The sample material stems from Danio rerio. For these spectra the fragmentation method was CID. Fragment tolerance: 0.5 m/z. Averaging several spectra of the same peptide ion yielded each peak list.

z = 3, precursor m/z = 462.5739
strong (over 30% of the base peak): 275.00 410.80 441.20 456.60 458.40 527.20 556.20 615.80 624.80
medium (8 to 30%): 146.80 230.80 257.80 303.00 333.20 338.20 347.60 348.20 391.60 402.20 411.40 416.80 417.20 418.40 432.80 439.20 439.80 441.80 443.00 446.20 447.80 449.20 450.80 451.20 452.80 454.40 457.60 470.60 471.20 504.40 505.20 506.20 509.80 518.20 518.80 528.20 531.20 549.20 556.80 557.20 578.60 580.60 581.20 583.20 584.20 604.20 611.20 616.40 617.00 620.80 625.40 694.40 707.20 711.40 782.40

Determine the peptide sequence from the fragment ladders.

The precursor appears at m/z 462.5739 with charge 3+; its neutral mass is 1384.700 Da.

Take water plus a proton (19.018) as the start and read the y series from the C-terminus:
y2 333.20: +314.18 = a gap that may be K/Q + W (this step gives no order)
y3 446.20: +113.00 = L/I
y4 583.20: +137.00 = H
y5 711.40: +128.20 = K/Q
y6 782.40: +71.00 = A
The gap from the last y ion to the whole peptide (MH+) is 603.31, which corresponds to a gap of unknown composition

With a proton (1.007) as the starting point, the b ladder from the N-terminus reads:
b2 275.00: +273.99 = a mass that would fit H + H
b4 505.20: +230.20 = a gap that may be D + D, or E + T, or M + V (this step gives no order)
b5 604.20: +99.00 = V

Partial sequence: (273.99 Da)(230.20 Da)VA(K/Q)HL(314.18 Da). Read L as L or I.

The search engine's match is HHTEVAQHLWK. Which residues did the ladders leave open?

HH accounts for the 273.99 gap (calc. 274.118).
TE accounts for the 230.20 gap (calc. 230.090).
WK accounts for the 314.18 gap (calc. 314.174).
Whole peptide: calculated 1384.700 Da, measured 1384.700.

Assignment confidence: secure
Assignments: [(275.00, "b2"), (333.20, "y2"), (338.20, "b6++"), (391.60, "y6++"), (402.20, "b7++"), (441.20, "y7++"), (446.20, "y3"), (456.60, "p-H2O+++"), (470.60, "b8++"), (505.20, "b4"), (527.20, "b9++"), (556.20, "y9++"), (583.20, "y4"), (584.20, "y4 isotope"), (604.20, "b5"), (624.80, "y10++"), (711.40, "y5"), (782.40, "y6")]